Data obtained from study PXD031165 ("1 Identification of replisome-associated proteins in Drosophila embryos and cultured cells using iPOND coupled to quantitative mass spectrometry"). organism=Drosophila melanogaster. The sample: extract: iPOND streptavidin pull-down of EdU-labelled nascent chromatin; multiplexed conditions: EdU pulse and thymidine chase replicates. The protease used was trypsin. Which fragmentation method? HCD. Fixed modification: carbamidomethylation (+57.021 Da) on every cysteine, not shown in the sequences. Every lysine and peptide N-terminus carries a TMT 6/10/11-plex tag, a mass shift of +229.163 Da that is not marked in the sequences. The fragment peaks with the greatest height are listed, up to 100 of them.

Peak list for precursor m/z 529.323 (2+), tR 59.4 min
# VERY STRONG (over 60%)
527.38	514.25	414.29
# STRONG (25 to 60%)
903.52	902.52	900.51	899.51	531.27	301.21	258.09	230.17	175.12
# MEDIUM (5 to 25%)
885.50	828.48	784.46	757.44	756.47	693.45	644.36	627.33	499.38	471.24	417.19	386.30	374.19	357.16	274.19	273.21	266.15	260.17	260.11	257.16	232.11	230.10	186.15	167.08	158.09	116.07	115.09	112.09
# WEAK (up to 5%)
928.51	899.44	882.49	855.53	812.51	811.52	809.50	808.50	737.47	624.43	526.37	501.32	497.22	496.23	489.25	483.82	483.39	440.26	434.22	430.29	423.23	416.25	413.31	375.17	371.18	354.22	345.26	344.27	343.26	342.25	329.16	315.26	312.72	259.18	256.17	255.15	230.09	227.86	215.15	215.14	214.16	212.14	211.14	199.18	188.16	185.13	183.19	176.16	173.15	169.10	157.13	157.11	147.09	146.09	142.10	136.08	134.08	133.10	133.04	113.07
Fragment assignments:
  175.12 y1 +R
  274.19 y2 +V
  434.22 y3 +C
  531.27 y4 +P
  644.36 y5 +I
  757.44 y6 +I
  301.21 b1 +A
  414.29 b2 +I
  527.38 b3 +I
  624.43 b4 +P
  784.46 b5 +C
  157.11 y1-H2O
  158.09 y1-NH3
  257.16 y2-NH3
  417.19 y3-NH3
  514.25 y4-NH3
  627.33 y5-NH3
  273.21 a1
  386.30 a2
  499.38 a3
  756.47 a5
  211.14 internal IP
  230.10 internal PC-CO
  232.11 internal CV-CO
  258.09 internal PC
  260.11 internal CV
  357.16 internal PCV
  371.18 internal IPC
  112.09 Imm-R-NH3
  133.04 Imm-C(cam)
  230.17 tag ion
Top hit: AIIPCVR (secure)
Calculated mass: 1056.6317 Da | Residues the ladder does not order: none